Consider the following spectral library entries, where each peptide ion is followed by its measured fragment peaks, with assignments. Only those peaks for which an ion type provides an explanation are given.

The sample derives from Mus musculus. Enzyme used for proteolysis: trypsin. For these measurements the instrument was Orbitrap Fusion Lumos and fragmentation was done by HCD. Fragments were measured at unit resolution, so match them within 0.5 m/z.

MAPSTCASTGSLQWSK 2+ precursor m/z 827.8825
(129.13) 30 <y1-H2O>;
(147.09) 24 <y1>;
(159.06) 23 <immonium W>;
(175.09) 49 <a2>;
(185.09) 44 <b2-H2O>;
(203.09) 25 <b2>;
(234.13) 41 <y2>;
(420.19) 57 <y3>;
(460.17) 19 <a5>;
(531.33) 17 <y4-NH3>;
(548.29) 29 <y4>;
(717.99) 21 <y14-H2O 2+>;
(727.04) 100 <y14 2+>;
(748.41) 21 <y6>;
(805.44) 57 <y7>;
(906.49) 46 <y8>;
(993.59) 76 <y9>;
(1064.58) 50 <y10>;
(1167.61) 61 <y11>;
(1168.56) 26 <y11 13C>;
(1268.68) 56 <y12>;
(1269.65) 23 <y12 13C>;
(1355.71) 49 <y13>;
(1356.66) 22 <y13 13C>;
(1452.83) 19 <y14>
Estimated probability: 99%

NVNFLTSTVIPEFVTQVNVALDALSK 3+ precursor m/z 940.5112
(147.11) 26 <y1>;
(186.13) 55 <a2>;
(214.18) 55 <b2>;
(234.10) 53 <y2>;
(328.15) 47 <b3>;
(418.26) 29 <y4>;
(475.24) 39 <b4>;
(533.33) 39 <y5>;
(588.30) 26 <b5>;
(717.30) 68 <y7>;
(816.53) 49 <y8>;
(930.54) 100 <y9>;
(931.61) 52 <y9 13C>;
(958.56) 31 <b9-H2O>;
(1029.64) 58 <y10>;
(1030.70) 41 <y10 13C>;
(1089.73) 31 <b10>;
(1258.76) 59 <y12>;
(1259.78) 50 <y12 13C>
Estimated probability: 99%